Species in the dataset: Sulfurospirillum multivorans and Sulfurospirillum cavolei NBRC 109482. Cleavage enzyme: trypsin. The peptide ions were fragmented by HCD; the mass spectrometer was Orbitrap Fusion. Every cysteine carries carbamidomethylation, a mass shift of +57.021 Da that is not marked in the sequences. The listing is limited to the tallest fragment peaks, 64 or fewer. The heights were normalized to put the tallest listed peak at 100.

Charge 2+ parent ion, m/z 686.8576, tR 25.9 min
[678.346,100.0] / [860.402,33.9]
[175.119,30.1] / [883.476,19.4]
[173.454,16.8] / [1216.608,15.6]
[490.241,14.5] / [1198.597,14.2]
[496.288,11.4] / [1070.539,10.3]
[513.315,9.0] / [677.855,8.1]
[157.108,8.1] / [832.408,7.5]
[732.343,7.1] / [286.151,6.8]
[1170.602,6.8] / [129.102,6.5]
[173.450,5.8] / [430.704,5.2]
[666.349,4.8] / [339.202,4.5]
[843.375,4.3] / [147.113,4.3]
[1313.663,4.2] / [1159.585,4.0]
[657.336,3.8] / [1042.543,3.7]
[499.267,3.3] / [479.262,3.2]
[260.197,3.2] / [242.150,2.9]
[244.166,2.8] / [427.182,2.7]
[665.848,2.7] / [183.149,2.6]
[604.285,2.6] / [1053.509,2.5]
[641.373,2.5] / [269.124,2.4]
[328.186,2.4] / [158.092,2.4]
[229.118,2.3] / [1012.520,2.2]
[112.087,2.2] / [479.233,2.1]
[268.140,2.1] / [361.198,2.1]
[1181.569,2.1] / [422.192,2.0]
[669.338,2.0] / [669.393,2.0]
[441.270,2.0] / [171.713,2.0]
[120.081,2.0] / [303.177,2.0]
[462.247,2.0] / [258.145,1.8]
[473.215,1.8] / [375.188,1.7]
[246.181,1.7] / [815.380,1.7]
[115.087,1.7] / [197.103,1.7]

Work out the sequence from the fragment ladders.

The 2+ precursor ion, m/z 686.8576, has neutral mass 1371.701 Da.

Reading the y ions from the C-terminus, with water plus a proton (19.018) as the start:
y1 175.119: +156.101 = R
y2 303.177: +128.058 = Q
y4 513.315: +210.138 = perhaps L/I + P (order unknown)
y5 641.373: +128.058 = Q
y ion 883.476: +242.103 = perhaps N + Q (order unknown)
y ion 1012.520: +129.044 = E
y ion 1159.585: +147.065 = F
y ion 1216.608: +57.023 = G
From the last y ion to the intact peptide (MH+): 156.10 = R

We read the b series from the N-terminus, starting from a proton (1.007):
b ion 361.198: +360.191 = a gap, not read here
b ion 490.241: +129.043 = E
b ion 604.285: +114.044 = a gap consistent with N, or G + G
b ion 732.343: +128.058 = Q
b ion 860.402: +128.059 = Q
b ion 1070.539: +210.137 = perhaps L/I + P (order unknown)
b ion 1198.597: +128.058 = Q
Step from the last b ion to MH+ less water: 156.10 = R

Putting the steps together: RGFE[114.044 Da]QQ[210.137 Da]QR. This is not a full sequence.

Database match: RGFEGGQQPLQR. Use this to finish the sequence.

114.044 Da is GG, whose residues add up to 114.043.
210.137 Da is PL, whose residues add up to 210.137.
Calculated mass 1371.701 Da; observed 1371.701 Da.

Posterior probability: 0.99
Ions assigned: 112.087 immonium R-NH3; 120.081 immonium F; 157.108 y1-H2O; 158.092 y1-NH3; 175.119 y1; 197.103 b2-NH3; 242.150 internal LQ; 286.151 y2-NH3; 303.177 y2; 339.202 internal QPL; 361.198 b3; 422.192 b8-NH3++; 430.704 b8++; 462.247 a4; 473.215 b4-NH3; 479.233 b9++; 490.241 b4; 496.288 y4-NH3; 513.315 y4; 604.285 b6; 641.373 y5; 677.855 precursor-H2O++; 678.346 precursor-NH3++; 732.343 b7; 832.408 a8; 843.375 b8-NH3; 860.402 b8; 883.476 y8; 1012.520 y9; 1042.543 a10; 1053.509 b10-NH3; 1070.539 b10; 1159.585 y10; 1170.602 a11; 1181.569 b11-NH3; 1198.597 b11; 1216.608 y11